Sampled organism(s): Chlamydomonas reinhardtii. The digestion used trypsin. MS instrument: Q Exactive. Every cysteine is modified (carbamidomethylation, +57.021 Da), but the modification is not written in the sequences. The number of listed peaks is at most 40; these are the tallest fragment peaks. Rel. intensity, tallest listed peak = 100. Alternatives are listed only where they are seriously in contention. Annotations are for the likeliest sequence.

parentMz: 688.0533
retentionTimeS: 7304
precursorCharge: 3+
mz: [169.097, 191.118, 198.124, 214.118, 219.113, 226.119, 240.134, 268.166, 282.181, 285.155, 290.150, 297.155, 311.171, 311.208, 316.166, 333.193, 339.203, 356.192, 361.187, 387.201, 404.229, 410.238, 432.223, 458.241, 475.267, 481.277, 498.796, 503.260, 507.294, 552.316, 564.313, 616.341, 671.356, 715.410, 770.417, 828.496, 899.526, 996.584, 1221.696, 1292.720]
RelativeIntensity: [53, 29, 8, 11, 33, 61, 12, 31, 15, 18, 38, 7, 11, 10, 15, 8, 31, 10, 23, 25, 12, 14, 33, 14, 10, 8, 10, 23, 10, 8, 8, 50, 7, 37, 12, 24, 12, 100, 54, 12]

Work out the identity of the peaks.
  169.097 internal AP
  191.118 a2
  198.124 internal PQ-CO
  214.118 internal AAA
  219.113 b2
  226.119 internal PQ
  240.134 internal AAP
  268.166 internal PAV
  282.181 internal PAL
  285.155 internal AAAA
  290.150 b3
  297.155 internal APQ
  311.171 internal AAAP
  333.193 a4
  339.203 internal APAV
  361.187 b4
  404.229 a5
  410.238 internal QPAL
  432.223 b5
  475.267 a6
  498.796 y10 2+
  503.260 b6
  507.294 internal PQPAL
  564.313 internal PAVAPQ
  616.341 y6
  671.356 b8
  715.410 y7
  770.417 b9
  828.496 y8
  899.526 y9
  996.584 y10
  1221.696 y12
  1292.720 y13

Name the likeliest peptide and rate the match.
AFAAAAPAVAPQPALVGELAAR
Conf.: secure

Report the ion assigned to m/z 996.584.
The ion y10 gives the peak at m/z 996.584; it corresponds to the last 10 residues (PALVGELAAR), charge 1+.